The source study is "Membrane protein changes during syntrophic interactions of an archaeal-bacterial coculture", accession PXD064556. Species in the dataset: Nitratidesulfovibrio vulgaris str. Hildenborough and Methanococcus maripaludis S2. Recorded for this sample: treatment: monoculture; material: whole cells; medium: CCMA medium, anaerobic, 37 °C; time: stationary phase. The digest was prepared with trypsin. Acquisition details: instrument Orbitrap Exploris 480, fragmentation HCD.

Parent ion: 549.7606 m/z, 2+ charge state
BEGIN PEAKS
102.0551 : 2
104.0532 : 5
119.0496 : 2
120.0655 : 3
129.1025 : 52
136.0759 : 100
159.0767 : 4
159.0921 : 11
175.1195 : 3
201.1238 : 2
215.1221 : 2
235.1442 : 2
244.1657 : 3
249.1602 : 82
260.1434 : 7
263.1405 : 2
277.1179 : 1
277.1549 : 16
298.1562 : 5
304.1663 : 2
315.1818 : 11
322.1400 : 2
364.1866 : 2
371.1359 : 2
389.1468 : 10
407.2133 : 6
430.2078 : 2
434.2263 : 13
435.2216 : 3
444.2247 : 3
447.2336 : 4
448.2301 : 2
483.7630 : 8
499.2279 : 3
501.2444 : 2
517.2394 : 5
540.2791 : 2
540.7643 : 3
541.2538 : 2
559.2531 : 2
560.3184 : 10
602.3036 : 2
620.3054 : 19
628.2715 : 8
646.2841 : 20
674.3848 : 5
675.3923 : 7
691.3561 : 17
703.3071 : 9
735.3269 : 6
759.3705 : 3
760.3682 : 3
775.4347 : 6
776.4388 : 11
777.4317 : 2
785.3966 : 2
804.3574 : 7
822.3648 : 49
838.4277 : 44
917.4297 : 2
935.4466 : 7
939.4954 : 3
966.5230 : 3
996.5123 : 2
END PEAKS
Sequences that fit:
1. YLSDWKEGT - very strong
PTMs: none | Calculated monoisotopic mass: 1097.5029 Da | Error: +3.4 ppm | Intensity explained: 57% | Bonds covered: 6 of 8 | Protein match: S-inosyl-L-homocysteine hydrolase (ahcY, Q6LYR8) | Residues: 407-415 | Measured neutral mass: 1097.507 Da | Order not fixed by the main ion series: K6-G8
Peak annotations: 120.0655 = y(1), 434.2263 = y(4), 620.3054 = y(5), 735.3269 = y(6), 822.3648 = y(7), 935.4466 = y(8), 277.1549 = b(2), 364.1866 = b(3), 102.0551 = y(1)-H2O, 159.0767 = y(2)-H2O, 804.3574 = y(7)-H2O, 917.4297 = y(8)-H2O, 249.1602 = a(2), 201.1238 = int. LS, 315.1818 = int. WK, 371.1359 = int. SDW-H2O, 389.1468 = int. SDW, 430.2078 = int. DWK, 444.2247 = int. WKE, 501.2444 = int. WKEG, 517.2394 = int. SDWK, 559.2531 = int. DWKE, 136.0759 = imm Y, 159.0921 = imm W
Another precursor seems to contribute: MKFMLNTGR, 2+, precursor 549.29. Ions: 175.1195 = y(1), 260.1434 = b(2), 407.2133 = b(3), 447.2336 = y(4), 560.3184 = y(5), 691.3561 = y(6), 838.4277 = y(7), 966.5230 = y(8)